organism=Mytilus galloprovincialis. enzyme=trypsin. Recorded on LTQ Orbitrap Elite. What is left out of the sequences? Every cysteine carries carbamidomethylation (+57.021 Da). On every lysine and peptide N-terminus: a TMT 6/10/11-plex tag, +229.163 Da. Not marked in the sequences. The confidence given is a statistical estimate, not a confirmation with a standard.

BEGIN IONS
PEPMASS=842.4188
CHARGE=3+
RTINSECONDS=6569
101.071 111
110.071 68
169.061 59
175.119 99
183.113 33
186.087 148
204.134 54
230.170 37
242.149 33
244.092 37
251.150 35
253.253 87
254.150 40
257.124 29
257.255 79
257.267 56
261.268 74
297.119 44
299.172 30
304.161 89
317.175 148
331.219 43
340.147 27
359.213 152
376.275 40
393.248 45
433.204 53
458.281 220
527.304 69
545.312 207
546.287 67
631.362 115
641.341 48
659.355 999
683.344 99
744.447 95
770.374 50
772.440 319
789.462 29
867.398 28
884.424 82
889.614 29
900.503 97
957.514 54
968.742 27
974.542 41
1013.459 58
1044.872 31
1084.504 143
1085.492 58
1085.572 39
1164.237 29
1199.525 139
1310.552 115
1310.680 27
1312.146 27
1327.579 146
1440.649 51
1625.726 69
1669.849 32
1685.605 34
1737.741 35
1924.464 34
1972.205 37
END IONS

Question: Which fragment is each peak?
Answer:
659.36 → b4
772.44 → b5
458.28 → b2
545.31 → b3
359.21 → b1
186.09 → int. QG
1327.58 → y11
1084.50 → y9
1199.53 → y10
631.36 → a4
1310.55 → y11-NH3
101.07 → Imm-Q
175.12 → y1
683.34 → y5
900.50 → b6
744.45 → a5
304.16 → y2
884.42 → y7
527.30 → b3-H2O
1625.73 → y14
110.07 → Imm-H
546.29 → y4
1013.46 → y8
957.51 → b7
433.20 → y3
1440.65 → y12
770.37 → y6
641.34 → b4-H2O
331.22 → a1
1085.57 → b8
244.09 → int. QD
230.17 → cleaved tag
251.15 → int. HL
242.15 → int. IQ
299.17 → int. IQG
867.40 → y7-NH3

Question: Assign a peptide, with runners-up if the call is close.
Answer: EVSNIQGQLQDAENSHLEER (high)